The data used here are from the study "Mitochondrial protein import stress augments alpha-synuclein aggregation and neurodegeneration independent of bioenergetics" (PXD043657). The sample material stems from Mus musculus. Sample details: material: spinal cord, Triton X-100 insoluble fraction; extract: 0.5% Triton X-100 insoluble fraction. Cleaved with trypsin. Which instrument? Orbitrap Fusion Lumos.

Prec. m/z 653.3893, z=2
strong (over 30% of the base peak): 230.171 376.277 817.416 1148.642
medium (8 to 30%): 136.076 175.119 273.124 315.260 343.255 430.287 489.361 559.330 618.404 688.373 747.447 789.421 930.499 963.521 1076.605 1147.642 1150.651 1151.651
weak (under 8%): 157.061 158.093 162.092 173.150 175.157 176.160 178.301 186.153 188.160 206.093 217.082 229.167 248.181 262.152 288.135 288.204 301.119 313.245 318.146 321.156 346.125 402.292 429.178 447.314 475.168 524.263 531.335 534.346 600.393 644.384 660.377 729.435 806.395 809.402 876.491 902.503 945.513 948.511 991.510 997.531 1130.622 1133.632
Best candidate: [+229.1629]-LSEEELK[+229.1629]
Match probability: 0.50
Other possibilities: [+229.1629]-ISEEEIK[+229.1629], probability 0.50
The sequence fits with Ile and with Leu.
Identified fragments for the first candidate: 217.082 internal SE, 230.171 intact tag, 315.260 a1, 343.255 b1, 346.125 internal SEE, 376.277 y1, 402.292 a2, 430.287 b2, 475.168 internal SEEE, 489.361 y2, 531.335 a3, 559.330 b3, 600.393 y3-H2O, 618.404 y3, 644.384 prec-H2O 2+, 660.377 a4, 688.373 b4, 729.435 y4-H2O, 747.447 y4, 789.421 a5, 817.416 b5, 876.491 y5, 902.503 a6, 930.499 b6, 945.513 y6-H2O, 963.521 y6